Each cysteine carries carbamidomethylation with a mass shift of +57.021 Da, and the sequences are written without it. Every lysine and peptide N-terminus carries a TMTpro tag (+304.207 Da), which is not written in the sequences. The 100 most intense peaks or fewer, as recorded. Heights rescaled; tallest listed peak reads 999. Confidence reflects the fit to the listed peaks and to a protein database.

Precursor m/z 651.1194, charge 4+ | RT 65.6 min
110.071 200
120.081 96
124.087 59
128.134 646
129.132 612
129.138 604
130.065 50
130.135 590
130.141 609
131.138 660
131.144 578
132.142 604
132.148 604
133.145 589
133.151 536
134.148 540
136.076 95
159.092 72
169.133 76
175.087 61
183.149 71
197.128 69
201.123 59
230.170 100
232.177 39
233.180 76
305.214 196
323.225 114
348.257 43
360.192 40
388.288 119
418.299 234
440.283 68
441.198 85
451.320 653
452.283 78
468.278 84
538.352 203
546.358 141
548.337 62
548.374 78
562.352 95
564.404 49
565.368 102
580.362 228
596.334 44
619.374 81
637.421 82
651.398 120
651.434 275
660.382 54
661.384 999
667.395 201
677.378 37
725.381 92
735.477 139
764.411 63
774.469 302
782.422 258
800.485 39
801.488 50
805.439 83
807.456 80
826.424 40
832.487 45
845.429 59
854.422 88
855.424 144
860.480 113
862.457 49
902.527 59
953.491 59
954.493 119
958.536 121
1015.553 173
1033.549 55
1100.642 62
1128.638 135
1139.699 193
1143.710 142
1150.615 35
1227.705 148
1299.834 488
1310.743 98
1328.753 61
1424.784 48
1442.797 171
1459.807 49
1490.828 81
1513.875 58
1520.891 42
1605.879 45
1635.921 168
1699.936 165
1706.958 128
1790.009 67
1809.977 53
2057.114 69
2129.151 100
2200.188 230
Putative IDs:
#1 LQDLQGEKDALDSEK (0.99)
Mods: only the fixed ones
Calculated monoisotopic mass: 2600.4479 Da
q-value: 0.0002
Observed mass: 2600.448 Da
Stretches of unproven order: G6-E7
Marked peaks:
128.134	reporter ion
129.132	reporter ion
129.138	reporter ion
130.135	reporter ion
130.141	reporter ion
131.138	reporter ion
131.144	reporter ion
132.142	reporter ion
132.148	reporter ion
133.145	reporter ion
133.151	reporter ion
134.148	reporter ion
305.214	tag ion
418.299	b1+
451.320	y1+
546.358	b2+
562.352	y2-H2O+
580.362	y2+
619.374	int GEK
661.384	b3+
667.395	y3+
677.378	int EKD
764.411	y4-H2O+
774.469	b4+
782.422	y4+
902.527	b5+
1513.875	y8+
1520.891	b8+
1635.921	b9+
1699.936	y10+
1706.958	b10+
1809.977	y11-H2O+

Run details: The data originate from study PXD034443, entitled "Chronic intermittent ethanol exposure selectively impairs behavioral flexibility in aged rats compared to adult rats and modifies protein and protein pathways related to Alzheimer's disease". Derived from Rattus norvegicus. Recorded for this sample: material: hippocampus; time: aged (70 weeks old at start); tmt mix: ethanol gavage and water gavage rats; fraction: 23. Peptides were produced with trypsin as the protease. The measurements were made on Q Exactive HF.